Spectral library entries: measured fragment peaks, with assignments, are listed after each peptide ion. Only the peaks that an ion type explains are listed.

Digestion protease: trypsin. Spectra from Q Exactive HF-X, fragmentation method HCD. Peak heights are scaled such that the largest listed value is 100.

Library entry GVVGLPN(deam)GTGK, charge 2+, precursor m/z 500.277
70.0660	21	imm P
72.0816	69	imm V
74.0608	3	imm T
84.0815	14	imm K-NH3
86.0972	100	imm L/I
129.1027	83	a2
130.0868	8	y1-NH3
143.1184	5	GL-CO internal
147.1132	17	y1
157.0974	42	b2
159.0768	3	GT internal
171.1131	5	GL internal
183.1503	4	LP-CO internal
186.1226	3	y2-H2O
204.1346	5	y2
211.1445	10	LP internal
213.0875	3	PN(deam) internal
256.1658	8	b3
270.1815	5	VGL internal
285.1924	5	a4
287.6458	9	y6(2+)
305.1833	4	y3
313.1877	15	b4
344.1937	4	y4-H2O
362.2038	15	y4
398.2777	11	a5
426.2702	3	b5
477.2305	12	y5
556.2750	19	y6-H2O
574.2836	95	y6
744.3900	21	y8
843.4576	7	y9
Chance of being right: 99%

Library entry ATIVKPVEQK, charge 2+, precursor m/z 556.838
84.0449	7	imm E-H2O
84.0815	29	imm K-NH3
86.0971	91	imm L/I
101.0717	10	imm Q
102.0553	7	imm E
129.1025	100	y1-H2O
130.0866	27	y1-NH3
145.0972	27	a2
147.1129	52	y1
155.0815	11	b2-H2O
173.0924	37	b2
185.1648	21	IV-CO internal
187.1446	8	TI-CO internal
197.1281	6	PV internal
213.1599	8	IV internal
215.1395	11	TI internal
226.1542	5	KP internal
228.1709	18	VK internal
257.1607	16	y2-H2O
258.1440	23	y2-NH3
268.1657	75	b3-H2O
275.1712	17	y2
286.1760	36	b3
326.1699	9	PVE internal
357.2484	6	a4
364.7175	8	y6(2+)
385.2463	14	b4
386.2031	10	y3-H2O
404.2126	7	y3
414.2538	7	y7(2+)
454.2692	5	KPVE internal
470.7949	19	y8(2+)
521.3214	16	y9(2+)
582.3254	9	y5-H2O
583.3158	8	y5-NH3
600.3368	81	y5
710.4195	6	y6-H2O
711.4075	5	y6-NH3
728.4312	49	y6
810.4808	4	y7-NH3
827.5002	38	y7
838.5037	9	b8
940.5859	15	y8
Chance of being right: 99%